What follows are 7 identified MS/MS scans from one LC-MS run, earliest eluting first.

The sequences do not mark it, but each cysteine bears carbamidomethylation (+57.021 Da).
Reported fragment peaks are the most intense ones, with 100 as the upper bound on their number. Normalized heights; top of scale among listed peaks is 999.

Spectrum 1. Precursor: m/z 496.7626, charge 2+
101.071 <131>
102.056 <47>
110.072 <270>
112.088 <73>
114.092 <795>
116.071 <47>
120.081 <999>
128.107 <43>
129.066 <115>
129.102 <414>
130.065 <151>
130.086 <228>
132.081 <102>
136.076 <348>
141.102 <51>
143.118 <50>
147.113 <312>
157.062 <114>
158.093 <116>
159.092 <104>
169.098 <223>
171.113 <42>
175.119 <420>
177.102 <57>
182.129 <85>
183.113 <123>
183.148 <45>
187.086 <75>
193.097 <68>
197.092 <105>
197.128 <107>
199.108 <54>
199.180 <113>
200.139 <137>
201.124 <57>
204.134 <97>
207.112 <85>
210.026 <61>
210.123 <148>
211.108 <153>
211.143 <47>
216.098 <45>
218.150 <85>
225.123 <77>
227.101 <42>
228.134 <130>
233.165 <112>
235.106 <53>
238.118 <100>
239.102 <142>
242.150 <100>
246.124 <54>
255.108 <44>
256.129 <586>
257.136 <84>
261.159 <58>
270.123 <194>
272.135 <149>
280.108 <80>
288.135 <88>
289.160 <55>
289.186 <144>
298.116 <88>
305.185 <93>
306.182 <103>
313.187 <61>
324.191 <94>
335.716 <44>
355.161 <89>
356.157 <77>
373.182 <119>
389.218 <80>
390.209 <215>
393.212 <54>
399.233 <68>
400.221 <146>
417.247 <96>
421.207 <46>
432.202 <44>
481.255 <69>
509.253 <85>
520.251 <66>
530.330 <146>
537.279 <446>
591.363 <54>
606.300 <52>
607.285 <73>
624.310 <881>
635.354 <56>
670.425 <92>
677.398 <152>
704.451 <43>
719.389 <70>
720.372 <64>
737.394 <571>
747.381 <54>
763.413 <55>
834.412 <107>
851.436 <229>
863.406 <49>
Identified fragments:
175.119 → y1 +R
289.160 → y2 +N
390.209 → y3 +T
537.279 → y4 +F
624.310 → y5 +S
737.394 → y6 +L
851.436 → y7 +N
256.129 → b2 +[Acetyl]-VN
158.093 → y1-NH3
272.135 → y2-NH3
373.182 → y3-NH3
520.251 → y4-NH3
606.300 → y5-H2O
607.285 → y5-NH3
719.389 → y6-H2O
720.372 → y6-NH3
834.412 → y7-NH3
238.118 → b2-H2O
239.102 → b2-NH3
114.092 → a1
228.134 → a2
183.113 → int LS-H2O
201.124 → int LS
207.112 → int SF-CO
216.098 → int TN
235.106 → int SF
112.088 → R-NH3 immonium
120.081 → F immonium
Proposed peptide: [Acetyl]-VNLSFTNR
Confidence: 99%
Bond coverage: 7 of 7
Observed mass: 991.511 Da
Stretches of unproven order: none

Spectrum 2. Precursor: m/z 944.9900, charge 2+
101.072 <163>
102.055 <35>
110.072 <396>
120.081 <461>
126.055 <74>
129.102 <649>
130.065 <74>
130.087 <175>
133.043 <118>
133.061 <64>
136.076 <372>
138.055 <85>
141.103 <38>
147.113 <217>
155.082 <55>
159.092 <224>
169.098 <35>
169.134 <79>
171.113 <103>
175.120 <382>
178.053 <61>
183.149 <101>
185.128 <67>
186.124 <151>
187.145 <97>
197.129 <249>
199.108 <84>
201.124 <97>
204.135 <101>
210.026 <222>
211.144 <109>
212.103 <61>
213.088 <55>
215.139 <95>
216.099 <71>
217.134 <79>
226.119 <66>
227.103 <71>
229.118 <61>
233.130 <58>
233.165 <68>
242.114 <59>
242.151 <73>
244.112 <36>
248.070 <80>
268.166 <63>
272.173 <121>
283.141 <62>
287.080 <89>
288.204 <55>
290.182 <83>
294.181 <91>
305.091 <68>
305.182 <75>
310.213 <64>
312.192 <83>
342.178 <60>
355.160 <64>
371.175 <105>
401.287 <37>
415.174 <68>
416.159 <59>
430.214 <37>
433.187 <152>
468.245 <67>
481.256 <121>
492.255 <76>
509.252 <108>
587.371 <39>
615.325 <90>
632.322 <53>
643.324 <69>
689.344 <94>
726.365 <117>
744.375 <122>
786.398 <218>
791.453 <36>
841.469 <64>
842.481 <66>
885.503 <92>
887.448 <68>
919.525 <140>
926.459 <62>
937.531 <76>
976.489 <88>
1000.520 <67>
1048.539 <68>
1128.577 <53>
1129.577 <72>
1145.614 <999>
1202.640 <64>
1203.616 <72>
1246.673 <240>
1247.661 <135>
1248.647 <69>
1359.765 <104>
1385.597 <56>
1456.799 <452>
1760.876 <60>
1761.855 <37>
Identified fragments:
175.120 → y1 +R
288.204 → y2 +L
401.287 → y3 +L
587.371 → y4 +W
791.453 → y6 +GF
919.525 → y7 +Q
1145.614 → y9 +PE
1246.673 → y10 +T
1359.765 → y11 +L
1456.799 → y12 +P
1760.876 → y15 +GSC
186.124 → b2 +KG
433.187 → b4 +SC
643.324 → b6 +PL
744.375 → b7 +T
1128.577 → y9-NH3
615.325 → y10-NH3^2+
169.098 → b2-NH3
415.174 → b4-H2O
416.159 → b4-NH3
726.365 → b7-H2O
287.080 → int GSC-H2O
294.181 → int PLT-H2O
305.091 → int GSC
312.192 → int PLT
355.160 → int PEQ
371.175 → int CPL
101.072 → Q immonium
102.055 → E immonium
120.081 → F immonium
133.043 → C(cam) immonium
159.092 → W immonium
1129.577 → y9-NH3 13C
Proposed peptide: KGSCPLTPEQGFWLLR
Confidence: 99%
Bond coverage: 12 of 15
Observed mass: 1887.965 Da
Stretches of unproven order: S3-C4, P8-E9, G11-F12

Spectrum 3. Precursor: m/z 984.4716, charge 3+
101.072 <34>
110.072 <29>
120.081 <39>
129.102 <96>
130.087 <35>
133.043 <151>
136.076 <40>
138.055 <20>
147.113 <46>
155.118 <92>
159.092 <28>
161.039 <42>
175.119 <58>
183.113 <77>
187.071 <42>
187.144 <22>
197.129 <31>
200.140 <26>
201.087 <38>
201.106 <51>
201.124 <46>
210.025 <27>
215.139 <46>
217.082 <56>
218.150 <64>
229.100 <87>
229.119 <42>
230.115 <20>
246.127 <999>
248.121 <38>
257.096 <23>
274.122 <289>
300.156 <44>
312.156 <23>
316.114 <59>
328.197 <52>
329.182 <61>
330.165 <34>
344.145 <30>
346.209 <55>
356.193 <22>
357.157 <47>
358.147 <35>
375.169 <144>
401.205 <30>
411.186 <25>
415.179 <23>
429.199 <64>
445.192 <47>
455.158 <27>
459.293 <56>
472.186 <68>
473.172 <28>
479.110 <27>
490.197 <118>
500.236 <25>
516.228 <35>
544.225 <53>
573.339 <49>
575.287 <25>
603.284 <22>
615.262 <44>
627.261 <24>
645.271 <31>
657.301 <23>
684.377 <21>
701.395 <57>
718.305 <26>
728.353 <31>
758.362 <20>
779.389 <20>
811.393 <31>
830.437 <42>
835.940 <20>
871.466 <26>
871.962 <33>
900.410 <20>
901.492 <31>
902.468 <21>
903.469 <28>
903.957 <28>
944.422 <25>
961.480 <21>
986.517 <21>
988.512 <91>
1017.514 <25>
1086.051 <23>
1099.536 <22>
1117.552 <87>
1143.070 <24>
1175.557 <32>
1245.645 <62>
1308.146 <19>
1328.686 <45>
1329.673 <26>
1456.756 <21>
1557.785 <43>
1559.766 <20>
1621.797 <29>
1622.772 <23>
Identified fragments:
147.113 → y1 +K
218.150 → y2 +A
346.209 → y3 +Q
459.293 → y4 +L
573.339 → y5 +N
701.395 → y6 +Q
830.437 → y7 +E
988.512 → y9 +SA
1117.552 → y10 +E
1245.645 → y11 +K
1621.797 → y14 +TQM[Oxidation]
811.393 → y14^2+
1017.514 → y18^2+
274.122 → b2 +CL
375.169 → b3 +T
490.197 → b4 +D
603.284 → b5 +L
718.305 → b6 +D
129.102 → y1-H2O
130.087 → y1-NH3
200.140 → y2-H2O
201.124 → y2-NH3
328.197 → y3-H2O
329.182 → y3-NH3
1099.536 → y10-H2O
1328.686 → y12-CH4SO
1557.785 → y14-CH4SO
357.157 → b3-H2O
472.186 → b4-H2O
133.043 → a1
246.127 → a2
575.287 → a5
187.071 → int DA
187.144 → int LT-CO
197.129 → int LT-H2O
201.087 → int AE
215.139 → int LT
217.082 → int TD
229.119 → int DL
230.115 → int TQ
300.156 → int LDA
312.156 → int LTD-H2O
316.114 → int DAE
330.165 → int LTD
344.145 → int DLD
356.193 → int QNL
401.205 → int DALT
429.199 → int LDAE
445.192 → int TDLD
101.072 → Q immonium
Proposed peptide: CLTDLDAEIDALTQM[Oxidation]KESAEQNLQAK
Confidence: 99%
Bond coverage: 17 of 25
Observed mass: 2950.393 Da
Stretches of unproven order: C1-L2, A7-E8, I9-L12, T13-M15, S18-A19

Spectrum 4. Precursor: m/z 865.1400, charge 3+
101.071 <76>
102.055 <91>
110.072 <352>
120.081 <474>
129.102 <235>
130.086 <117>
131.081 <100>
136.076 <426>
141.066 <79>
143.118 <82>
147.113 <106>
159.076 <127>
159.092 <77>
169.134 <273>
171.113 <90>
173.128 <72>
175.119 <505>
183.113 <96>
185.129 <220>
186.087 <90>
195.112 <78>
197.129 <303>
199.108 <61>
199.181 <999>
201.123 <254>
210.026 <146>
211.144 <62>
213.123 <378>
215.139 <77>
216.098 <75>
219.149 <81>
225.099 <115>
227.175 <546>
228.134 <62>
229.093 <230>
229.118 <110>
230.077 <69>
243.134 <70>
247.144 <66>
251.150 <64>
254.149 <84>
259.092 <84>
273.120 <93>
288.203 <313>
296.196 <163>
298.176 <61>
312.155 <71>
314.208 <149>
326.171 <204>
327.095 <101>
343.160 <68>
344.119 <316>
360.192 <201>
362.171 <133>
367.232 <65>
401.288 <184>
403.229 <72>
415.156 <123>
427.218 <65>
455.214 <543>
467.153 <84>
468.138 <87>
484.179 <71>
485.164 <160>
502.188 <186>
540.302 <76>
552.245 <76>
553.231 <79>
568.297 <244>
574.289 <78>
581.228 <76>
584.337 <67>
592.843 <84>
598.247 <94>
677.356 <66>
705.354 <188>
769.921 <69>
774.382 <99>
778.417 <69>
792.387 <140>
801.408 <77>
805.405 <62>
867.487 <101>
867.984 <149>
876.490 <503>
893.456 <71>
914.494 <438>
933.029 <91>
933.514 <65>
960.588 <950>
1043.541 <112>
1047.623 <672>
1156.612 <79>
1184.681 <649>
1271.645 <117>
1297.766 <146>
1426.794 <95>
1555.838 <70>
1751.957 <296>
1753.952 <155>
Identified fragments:
175.119 → y1 +R
288.203 → y2 +L
401.288 → y3 +L
960.588 → y8
1047.623 → y9 +S
1184.681 → y10 +H
592.843 → y10^2+
1297.766 → y11 +I
1426.794 → y12 +E
1555.838 → y13 +E
778.417 → y13^2+
1751.957 → y15 +PV
876.490 → y15^2+
933.029 → y16^2+ +I
227.175 → b2 +IL
314.208 → b3 +S
584.337 → y10-NH3^2+
769.921 → y13-NH3^2+
867.487 → y15-H2O^2+
867.984 → y15-NH3^2+
296.196 → b3-H2O
367.232 → b4-H2O
199.181 → a2
131.081 → int SA-CO
141.066 → int SA-H2O
159.076 → int SA
169.134 → int PV-CO
173.128 → int LS-CO
183.113 → int LS-H2O
186.087 → int AN
197.129 → int PV
201.123 → int LS
211.144 → int IP
215.139 → int TI
225.099 → int HS
229.093 → int NN
229.118 → int DI
230.077 → int ND
243.134 → int EI
251.150 → int IH
259.092 → int EE
273.120 → int SAN
326.171 → int DIP
343.160 → int NDI
344.119 → int NND
415.156 → int ANND
455.214 → int PVEE
568.297 → int PVEEI
705.354 → int PVEEIH
102.055 → E immonium
110.072 → H immonium
120.081 → F immonium
Proposed peptide: ILSANNDIPVEEIHSPFTTILLR isolated at M+1
Confidence: 85%
Bond coverage: 13 of 22
Observed mass: 2592.398 Da (M+1 peak)
Stretches of unproven order: A4-D7, P9-V10, P16-I20

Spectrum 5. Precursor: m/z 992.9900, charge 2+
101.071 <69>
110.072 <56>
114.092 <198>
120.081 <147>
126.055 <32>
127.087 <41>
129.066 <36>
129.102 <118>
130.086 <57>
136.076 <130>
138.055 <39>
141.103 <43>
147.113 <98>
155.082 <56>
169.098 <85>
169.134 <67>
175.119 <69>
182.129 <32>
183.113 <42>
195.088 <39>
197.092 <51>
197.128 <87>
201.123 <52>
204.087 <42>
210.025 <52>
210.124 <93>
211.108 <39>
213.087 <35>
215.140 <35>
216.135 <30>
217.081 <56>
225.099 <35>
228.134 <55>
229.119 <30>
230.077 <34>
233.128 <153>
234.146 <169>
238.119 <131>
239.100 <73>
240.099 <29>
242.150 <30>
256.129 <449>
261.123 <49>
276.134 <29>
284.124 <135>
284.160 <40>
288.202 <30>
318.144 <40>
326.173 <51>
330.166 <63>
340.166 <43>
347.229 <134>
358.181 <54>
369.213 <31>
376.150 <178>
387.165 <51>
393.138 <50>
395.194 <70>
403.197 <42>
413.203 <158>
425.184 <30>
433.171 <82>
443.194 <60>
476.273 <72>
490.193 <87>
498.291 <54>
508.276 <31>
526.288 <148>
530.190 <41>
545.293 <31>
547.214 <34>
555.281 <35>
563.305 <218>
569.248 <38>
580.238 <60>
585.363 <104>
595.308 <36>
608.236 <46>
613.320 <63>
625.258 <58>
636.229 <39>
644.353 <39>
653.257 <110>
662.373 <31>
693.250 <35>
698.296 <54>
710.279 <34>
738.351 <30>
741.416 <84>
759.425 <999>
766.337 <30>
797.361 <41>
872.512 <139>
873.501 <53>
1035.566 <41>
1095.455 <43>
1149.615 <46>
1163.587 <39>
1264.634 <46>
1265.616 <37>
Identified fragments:
147.113 → y1 +K
234.146 → y2 +S
347.229 → y3 +L
476.273 → y4 +E
563.305 → y5 +S
662.373 → y6 +V
759.425 → y7 +P
872.512 → y8 +I
1035.566 → y9 +Y
1149.615 → y10 +N
1264.634 → y11 +D
129.102 → y1-H2O
130.086 → y1-NH3
216.135 → y2-H2O
545.293 → y5-H2O
741.416 → y7-H2O
240.099 → b2-NH3
387.165 → b3-NH3
1095.455 → b9-H2O
284.160 → int PVS
318.144 → int GPY
330.166 → int SEL
376.150 → int PYD
413.203 → int PVSE
433.171 → int GPYD
490.193 → int PYDN
526.288 → int PVSEL
613.320 → int PVSELS
653.257 → int PYDNY
766.337 → int PYDNYI
120.081 → F immonium
136.076 → Y immonium
Proposed peptide: [Carbamyl]-VNFGPYDNYIPVSELSK
Confidence: 99%
Bond coverage: 11 of 16
Observed mass: 1983.965 Da
Stretches of unproven order: V1-Y6

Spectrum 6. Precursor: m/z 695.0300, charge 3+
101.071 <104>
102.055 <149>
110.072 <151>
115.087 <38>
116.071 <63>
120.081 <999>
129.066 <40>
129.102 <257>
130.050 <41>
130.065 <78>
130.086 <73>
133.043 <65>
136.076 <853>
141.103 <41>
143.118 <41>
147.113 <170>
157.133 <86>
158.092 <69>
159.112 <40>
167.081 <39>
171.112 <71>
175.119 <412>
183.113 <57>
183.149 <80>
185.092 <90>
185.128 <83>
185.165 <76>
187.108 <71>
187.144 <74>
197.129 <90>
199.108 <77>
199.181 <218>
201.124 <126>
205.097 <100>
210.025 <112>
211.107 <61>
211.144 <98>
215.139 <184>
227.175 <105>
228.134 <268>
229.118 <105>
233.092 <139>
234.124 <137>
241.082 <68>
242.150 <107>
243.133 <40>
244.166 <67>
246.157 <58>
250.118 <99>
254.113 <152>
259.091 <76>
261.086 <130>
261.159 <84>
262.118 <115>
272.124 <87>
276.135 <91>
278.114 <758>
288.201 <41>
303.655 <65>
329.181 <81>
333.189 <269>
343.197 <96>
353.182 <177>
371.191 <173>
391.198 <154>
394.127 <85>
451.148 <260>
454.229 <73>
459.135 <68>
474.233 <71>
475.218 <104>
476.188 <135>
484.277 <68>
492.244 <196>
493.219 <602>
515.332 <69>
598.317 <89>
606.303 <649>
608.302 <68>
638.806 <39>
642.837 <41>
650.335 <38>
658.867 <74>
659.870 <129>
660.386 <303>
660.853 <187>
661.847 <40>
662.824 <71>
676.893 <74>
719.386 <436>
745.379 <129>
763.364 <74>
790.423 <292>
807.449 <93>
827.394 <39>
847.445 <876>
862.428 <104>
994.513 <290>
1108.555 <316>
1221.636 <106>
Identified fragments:
175.119 → y1 +R
333.189 → y3 +GT
493.219 → y4 +C
606.303 → y5 +I
303.655 → y5^2+
719.386 → y6 +L
790.423 → y7 +A
847.445 → y8 +G
994.513 → y9 +F
1108.555 → y10 +N
1221.636 → y11 +I
660.853 → y12^2+ +V
278.114 → b2 +YN
391.198 → b3 +I
492.244 → b4 +T
763.364 → b7 +PSS
862.428 → b8 +V
158.092 → y1-NH3
476.188 → y4-NH3
261.086 → b2-NH3
474.233 → b4-H2O
475.218 → b4-NH3
250.118 → a2
101.071 → int GA-CO
129.066 → int GA
157.133 → int AL-CO
159.112 → int SV-CO
167.081 → int PS-H2O
171.112 → int TP-CO
185.092 → int PS
185.128 → int AL
187.108 → int SV
187.144 → int IT-CO
197.129 → int IT-H2O
199.108 → int TP
199.181 → int LI-CO
205.097 → int FG
215.139 → int IT
227.175 → int LI
228.134 → int NI
234.124 → int NF-CO
242.150 → int GAL
254.113 → int PSS-H2O
262.118 → int NF
272.124 → int PSS
276.135 → int FGA
329.181 → int NIT
371.191 → int PSSV
484.277 → int PSSVI
598.317 → int PSSVIN
120.081 → F immonium
133.043 → C(cam) immonium
136.076 → Y immonium
Proposed peptide: YNITPSSVINFGALICGTR
Confidence: 99%
Bond coverage: 14 of 18
Observed mass: 2082.068 Da
Stretches of unproven order: Y1-N2, P5-S7, G17-T18

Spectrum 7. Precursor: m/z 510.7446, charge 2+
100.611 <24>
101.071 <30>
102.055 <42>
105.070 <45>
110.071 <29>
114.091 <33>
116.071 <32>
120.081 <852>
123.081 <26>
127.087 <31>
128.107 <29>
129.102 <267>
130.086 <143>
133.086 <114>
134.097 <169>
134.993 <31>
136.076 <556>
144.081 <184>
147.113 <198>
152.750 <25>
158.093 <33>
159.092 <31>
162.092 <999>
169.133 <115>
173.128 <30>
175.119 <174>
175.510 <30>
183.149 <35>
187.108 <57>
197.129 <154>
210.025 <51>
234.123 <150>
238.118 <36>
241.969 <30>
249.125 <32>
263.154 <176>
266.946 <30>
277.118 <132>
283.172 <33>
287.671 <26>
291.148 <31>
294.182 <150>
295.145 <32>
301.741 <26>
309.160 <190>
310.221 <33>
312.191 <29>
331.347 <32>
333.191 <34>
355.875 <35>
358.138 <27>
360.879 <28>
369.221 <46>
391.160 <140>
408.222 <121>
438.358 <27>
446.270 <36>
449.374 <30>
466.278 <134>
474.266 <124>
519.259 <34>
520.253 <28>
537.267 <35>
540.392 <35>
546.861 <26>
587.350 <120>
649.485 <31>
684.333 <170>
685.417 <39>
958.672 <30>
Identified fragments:
147.113 → y1 +K
294.182 → y2 +F
408.222 → y3 +N
537.267 → y4 +E
684.333 → y5 +F
129.102 → y1-H2O
130.086 → y1-NH3
519.259 → y4-H2O
162.092 → a1
309.160 → a2
249.125 → int FE-CO
277.118 → int FE
295.145 → int FF
391.160 → int FEN
102.055 → E immonium
120.081 → F immonium
Proposed peptide: [Acetyl]-FFFENFK
Confidence: 99%
Bond coverage: 5 of 6
Observed mass: 1019.475 Da
Stretches of unproven order: F1-F2

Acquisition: Sample organism: Homo sapiens. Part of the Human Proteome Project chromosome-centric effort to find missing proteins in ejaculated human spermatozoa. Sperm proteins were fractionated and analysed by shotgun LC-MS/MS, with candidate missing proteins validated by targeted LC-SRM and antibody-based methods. Recorded for this sample: material: ejaculated spermatozoa. The peptides come from proteins digested with trypsin. Fragmented using HCD.